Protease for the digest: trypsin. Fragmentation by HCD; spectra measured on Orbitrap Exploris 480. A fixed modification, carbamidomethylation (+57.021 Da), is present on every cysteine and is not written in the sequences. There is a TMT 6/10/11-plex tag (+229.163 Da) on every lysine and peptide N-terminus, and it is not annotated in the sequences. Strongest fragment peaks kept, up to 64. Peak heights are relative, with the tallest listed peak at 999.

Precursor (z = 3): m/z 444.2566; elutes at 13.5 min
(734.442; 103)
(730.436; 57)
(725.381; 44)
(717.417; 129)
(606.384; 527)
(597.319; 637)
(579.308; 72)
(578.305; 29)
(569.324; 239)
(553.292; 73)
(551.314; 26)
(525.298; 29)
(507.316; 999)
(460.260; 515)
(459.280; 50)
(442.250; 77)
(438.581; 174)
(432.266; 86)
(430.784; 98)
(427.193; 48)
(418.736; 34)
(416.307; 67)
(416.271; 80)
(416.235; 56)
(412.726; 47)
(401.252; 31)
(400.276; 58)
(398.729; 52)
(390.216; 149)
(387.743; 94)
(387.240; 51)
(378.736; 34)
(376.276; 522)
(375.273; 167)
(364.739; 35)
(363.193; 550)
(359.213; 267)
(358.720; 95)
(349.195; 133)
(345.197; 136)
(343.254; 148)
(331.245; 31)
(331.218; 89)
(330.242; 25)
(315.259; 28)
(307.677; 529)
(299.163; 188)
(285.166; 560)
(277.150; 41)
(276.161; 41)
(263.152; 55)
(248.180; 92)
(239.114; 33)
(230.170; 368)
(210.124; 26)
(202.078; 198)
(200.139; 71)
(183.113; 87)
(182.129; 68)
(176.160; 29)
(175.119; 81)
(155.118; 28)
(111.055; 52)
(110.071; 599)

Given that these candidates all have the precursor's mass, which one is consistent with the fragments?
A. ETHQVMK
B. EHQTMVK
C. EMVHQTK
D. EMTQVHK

A, i.e. ETHQVMK.

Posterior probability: 0.99
Peak identities: y2 507.316 | b3 597.319 | imm. H 110.071 | b4 2+ 363.193 | y3 606.384 | y1 376.276 | b2 460.260 | tag ion 230.170 | b1 359.213 | a3 569.324 | b3 2+ 299.163 | parent-NH3 3+ 438.581 | y4-NH3 717.417 | y4 734.442 | a1 331.218 | a2 432.266 | b2-H2O 442.250 | b3-H2O 579.308 | b5 2+ 412.726 | b4 725.381 | int TH 239.114